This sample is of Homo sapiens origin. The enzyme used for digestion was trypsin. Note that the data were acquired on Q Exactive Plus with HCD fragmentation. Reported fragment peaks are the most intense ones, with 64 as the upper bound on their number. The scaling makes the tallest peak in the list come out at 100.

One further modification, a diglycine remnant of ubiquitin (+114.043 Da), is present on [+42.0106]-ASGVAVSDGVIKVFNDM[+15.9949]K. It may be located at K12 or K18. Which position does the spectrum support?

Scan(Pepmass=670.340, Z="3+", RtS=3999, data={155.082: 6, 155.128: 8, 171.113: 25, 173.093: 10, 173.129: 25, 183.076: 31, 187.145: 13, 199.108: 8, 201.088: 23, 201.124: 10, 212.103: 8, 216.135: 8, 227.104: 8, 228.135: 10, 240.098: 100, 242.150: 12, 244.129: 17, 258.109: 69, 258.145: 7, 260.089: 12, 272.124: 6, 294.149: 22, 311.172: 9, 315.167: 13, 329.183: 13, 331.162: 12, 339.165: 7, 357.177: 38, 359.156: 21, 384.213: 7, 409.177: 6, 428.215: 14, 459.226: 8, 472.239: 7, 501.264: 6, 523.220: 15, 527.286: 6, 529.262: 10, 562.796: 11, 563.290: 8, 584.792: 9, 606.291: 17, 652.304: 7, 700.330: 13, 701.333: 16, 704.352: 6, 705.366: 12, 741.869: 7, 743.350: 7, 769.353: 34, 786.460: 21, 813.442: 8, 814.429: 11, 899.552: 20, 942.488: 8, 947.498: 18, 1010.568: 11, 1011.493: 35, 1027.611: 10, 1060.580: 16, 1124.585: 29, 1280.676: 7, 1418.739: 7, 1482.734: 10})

So it is K12: [+42.0106]-ASGVAVSDGVIK[+114.0429]VFNDM[+15.9949]K. The fragment evidence, y2 at 294.149, y3 at 409.177 and y6 at 769.353, agrees with K12 but not with K18.

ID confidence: 0.99
Assignments: internal-VA 171.113, a2 173.093, b2-H2O 183.076, b2 201.088, internal-GVA 228.135, b3-H2O 240.098, internal-SGV 244.129, b3 258.109, internal-AVS 258.145, internal-SDG 260.089, internal-DGV 272.124, y2 294.149, internal-SGVA 315.167, a4 329.183, b4-H2O 339.165, b4 357.177, internal-VSDG 359.156, y3 409.177, b5 428.215, y4 523.220, b6 527.286, y8++ 562.796, y5-CH4SO 606.291, y12++ 741.869, y6 769.353, y7-CH4SO 947.498, y7 1011.493, y8-CH4SO 1060.580, y8 1124.585, y10 1280.676, y12-CH4SO 1418.739, y12 1482.734